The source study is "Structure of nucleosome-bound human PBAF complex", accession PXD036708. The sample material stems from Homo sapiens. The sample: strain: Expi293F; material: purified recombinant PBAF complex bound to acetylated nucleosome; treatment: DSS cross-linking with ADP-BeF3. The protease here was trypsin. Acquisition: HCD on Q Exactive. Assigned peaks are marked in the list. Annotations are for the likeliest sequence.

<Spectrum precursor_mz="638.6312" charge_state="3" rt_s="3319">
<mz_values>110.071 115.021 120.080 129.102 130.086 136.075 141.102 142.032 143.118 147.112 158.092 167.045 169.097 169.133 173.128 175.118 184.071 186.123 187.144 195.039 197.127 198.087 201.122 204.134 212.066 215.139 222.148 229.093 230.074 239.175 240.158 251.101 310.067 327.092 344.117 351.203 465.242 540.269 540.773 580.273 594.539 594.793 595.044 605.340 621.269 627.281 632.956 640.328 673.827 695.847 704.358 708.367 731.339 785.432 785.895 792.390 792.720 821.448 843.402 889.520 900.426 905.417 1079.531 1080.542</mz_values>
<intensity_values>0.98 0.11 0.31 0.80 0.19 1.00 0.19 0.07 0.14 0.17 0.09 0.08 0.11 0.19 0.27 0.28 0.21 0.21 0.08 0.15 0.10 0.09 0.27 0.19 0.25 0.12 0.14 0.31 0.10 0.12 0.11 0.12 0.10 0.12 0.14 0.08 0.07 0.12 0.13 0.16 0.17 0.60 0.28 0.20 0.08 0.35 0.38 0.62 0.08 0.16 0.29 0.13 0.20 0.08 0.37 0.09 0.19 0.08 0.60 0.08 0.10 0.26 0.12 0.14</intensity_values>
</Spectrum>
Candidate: no reliable match
Neutral mass: 1912.872 Da